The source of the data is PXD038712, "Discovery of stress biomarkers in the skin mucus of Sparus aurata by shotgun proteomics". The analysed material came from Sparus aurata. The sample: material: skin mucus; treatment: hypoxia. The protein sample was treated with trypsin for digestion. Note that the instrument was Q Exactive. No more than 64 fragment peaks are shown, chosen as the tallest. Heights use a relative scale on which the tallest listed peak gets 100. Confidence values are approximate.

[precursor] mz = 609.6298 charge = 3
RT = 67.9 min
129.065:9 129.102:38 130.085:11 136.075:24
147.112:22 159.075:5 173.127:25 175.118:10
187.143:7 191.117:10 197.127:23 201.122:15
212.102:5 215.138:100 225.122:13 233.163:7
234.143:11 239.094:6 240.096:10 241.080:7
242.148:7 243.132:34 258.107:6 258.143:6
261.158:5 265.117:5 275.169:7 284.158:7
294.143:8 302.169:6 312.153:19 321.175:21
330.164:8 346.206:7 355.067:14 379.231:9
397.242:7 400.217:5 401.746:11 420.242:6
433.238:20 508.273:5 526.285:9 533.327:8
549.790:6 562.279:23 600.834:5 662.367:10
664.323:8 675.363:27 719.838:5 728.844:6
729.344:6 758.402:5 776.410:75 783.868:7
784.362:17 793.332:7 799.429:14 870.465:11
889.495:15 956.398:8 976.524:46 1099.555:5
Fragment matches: 147.11: y1 +K, 234.14: y2 +S, 321.18: y3 +S, 420.24: y4 +V, 533.33: y5 +L, 662.37: y6 +E, 799.43: y7 +H, 400.22: y7 2+, 870.47: y8 +A, 549.79: y10 2+ +DL, 664.32: y12 2+ +ND, 728.84: y13 2+ +E, 243.13: b2 +LE, 129.10: y1-H2O, 130.09: y1-NH3, 719.84: y13-H2O 2+, 783.87: y14-H2O 2+, 784.36: y14-NH3 2+, 225.12: b2-H2O, 215.14: a2, 729.34: y13 2+ iso1
Candidate: LEQENDDLAHELVSSK (prob. 99%)
Modified residues: none
Formula: C76H123N21O31
Mass error: -1.0 ppm
Bonds covered: 12 of 15
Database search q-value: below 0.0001
Species: Sparus aurata
Residues whose order the peaks leave open: L1-E2, N5-D6, D7-L8
Probably co-isolated: ELSITLESAQK, charge 2, m/z 609.83; its peaks: 275.17: y2, 330.16: b3, 346.21: y3, 433.24: y4, 562.28: y5, 675.36: y6, 776.41: y7, 889.50: y8, 976.52: y9